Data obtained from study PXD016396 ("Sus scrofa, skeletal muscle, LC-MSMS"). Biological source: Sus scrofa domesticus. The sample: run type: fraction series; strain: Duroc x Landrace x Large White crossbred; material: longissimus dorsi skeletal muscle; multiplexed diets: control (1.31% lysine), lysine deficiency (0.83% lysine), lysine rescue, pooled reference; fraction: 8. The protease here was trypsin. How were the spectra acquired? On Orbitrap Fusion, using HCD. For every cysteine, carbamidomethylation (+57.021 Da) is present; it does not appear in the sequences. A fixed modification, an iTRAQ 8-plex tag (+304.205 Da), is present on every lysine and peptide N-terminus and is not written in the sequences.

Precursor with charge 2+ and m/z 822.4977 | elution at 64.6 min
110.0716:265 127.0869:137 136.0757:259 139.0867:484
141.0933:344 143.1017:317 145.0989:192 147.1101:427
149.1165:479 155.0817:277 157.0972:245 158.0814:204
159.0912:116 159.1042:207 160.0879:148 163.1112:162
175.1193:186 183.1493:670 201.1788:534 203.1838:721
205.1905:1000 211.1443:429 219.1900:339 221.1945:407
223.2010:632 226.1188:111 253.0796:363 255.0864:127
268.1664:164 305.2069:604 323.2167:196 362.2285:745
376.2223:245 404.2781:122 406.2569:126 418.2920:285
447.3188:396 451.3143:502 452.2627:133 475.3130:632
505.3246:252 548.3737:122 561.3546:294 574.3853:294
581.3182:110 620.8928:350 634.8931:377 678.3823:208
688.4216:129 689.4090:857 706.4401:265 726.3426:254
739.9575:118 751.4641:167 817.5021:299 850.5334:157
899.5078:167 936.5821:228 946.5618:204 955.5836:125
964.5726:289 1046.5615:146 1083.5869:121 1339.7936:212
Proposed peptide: GLVDKFPLF (near certain)
Chemical formula: C66[13C]14H126N16[15N]2O18
Calculated mass: 1642.9908 Da
Mass error: -6.0 ppm
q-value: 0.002
Observed mass: 1642.981 Da
Explained peaks:
mz,ion
376.2223,y3
955.5836,y5
362.2285,b1
475.3130,b2
574.3853,b3
689.4090,b4
561.3546,b5^2+
634.8931,b6^2+
739.9575,b8^2+
447.3188,a2